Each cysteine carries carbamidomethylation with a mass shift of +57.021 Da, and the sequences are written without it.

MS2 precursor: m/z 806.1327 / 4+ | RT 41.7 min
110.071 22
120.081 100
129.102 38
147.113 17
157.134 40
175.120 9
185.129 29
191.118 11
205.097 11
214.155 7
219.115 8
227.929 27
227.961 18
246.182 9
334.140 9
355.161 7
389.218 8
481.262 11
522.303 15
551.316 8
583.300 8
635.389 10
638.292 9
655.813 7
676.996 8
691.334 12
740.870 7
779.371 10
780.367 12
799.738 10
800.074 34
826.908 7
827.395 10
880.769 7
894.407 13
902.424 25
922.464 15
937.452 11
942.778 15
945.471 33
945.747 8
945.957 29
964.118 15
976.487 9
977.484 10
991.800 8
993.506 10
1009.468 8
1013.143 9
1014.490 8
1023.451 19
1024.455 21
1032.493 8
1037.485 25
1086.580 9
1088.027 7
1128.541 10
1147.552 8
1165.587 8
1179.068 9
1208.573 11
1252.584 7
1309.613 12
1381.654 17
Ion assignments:
Imm-H 110.071
Imm-F 120.081
y1-H2O 129.102
y1 147.113
a2 157.134
b2 185.129
int(AF-CO) 191.118
int(FG) 205.097
int(AF) 219.115
y2 246.182
int(FGE) 334.140
b4 389.218
y5 551.316
y10 2+ 583.300
y12 2+ 691.334
y13 2+ 740.870
y15 2+ 826.908
y8 922.464
y26 3+ 964.118
y27 3+ 1013.143
y9 1037.485
y20 2+ 1128.541
y10-H2O 1147.552
y10 1165.587
y21 2+ 1179.068
y22 2+ 1252.584
y12 1381.654
Rank 1: LAFGESLM(ox)THAM(ox)TFTAVSEKDNQEGTFVK
Probability: 0.99
Molecular formula: C140H217N35O48S2
Theoretical neutral mass: 3220.5057 Da
Explained intensity: 49%
Precursor neutral mass: 3220.502 Da
Order taken from the database: L1-A2, E5-L7, H10-F14, T15-A16, S18-E19, N22-E24, G25-F27

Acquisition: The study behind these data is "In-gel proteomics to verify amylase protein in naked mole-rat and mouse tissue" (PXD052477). Species in the dataset: Mus musculus and Heterocephalus glaber. Conditions of this sample: extract: in-gel tryptic digest. The protease here was trypsin. The spectra come from Orbitrap Exploris 480, and fragmentation was by HCD.